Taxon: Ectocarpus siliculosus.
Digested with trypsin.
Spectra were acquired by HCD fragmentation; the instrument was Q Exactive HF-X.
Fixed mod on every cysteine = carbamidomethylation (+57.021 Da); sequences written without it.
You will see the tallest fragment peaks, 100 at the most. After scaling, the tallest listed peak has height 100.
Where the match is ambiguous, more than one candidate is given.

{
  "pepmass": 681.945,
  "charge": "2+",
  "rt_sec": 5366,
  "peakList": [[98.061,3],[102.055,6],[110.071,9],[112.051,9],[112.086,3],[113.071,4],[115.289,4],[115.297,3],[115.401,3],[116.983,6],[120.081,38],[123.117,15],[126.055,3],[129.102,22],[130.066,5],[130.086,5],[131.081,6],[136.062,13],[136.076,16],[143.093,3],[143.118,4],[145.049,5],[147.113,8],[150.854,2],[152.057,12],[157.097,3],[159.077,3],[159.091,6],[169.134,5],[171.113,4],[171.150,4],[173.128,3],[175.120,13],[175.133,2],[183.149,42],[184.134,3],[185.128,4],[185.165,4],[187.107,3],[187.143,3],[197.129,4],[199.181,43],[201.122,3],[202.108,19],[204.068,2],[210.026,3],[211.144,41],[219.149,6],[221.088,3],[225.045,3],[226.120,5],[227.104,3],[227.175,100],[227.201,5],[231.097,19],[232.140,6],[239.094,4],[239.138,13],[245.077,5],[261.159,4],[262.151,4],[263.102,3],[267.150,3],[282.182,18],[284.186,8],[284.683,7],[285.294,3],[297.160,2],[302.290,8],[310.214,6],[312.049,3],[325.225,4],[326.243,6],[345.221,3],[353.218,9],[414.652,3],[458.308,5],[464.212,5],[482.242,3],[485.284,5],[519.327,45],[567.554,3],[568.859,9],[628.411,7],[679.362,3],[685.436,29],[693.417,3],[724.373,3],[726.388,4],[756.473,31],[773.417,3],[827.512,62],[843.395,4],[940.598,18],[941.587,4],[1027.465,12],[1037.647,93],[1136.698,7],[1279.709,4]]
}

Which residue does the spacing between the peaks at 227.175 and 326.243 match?
The gap amounts to 99.068; the matching residue is valine (V) at residue mass 99.068.

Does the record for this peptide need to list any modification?
No, nothing to report.

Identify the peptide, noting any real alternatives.
LLVPLAAGGLIIGR - high, 99%

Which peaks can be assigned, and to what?
112.086 [imm(R-NH3)]; 143.118 [int(GL-CO)]; 169.134 [int(VP-CO)]; 171.113 [int(GL)]; 175.120 [y1]; 183.149 [int(PL-CO)]; 185.128 [int(LA)]; 197.129 [int(VP)]; 199.181 [a2]; 211.144 [int(PL)]; 227.175 [b2]; 232.140 [y2]; 282.182 [int(PLA)]; 310.214 [int(LVP)]; 326.243 [b3]; 345.221 [y3]; 353.218 [int(PLAA)]; 458.308 [y4]; 519.327 [y11++]; 568.859 [y12++]; 628.411 [y6]; 685.436 [y7]; 756.473 [y8]; 827.512 [y9]; 940.598 [y10]; 1037.647 [y11]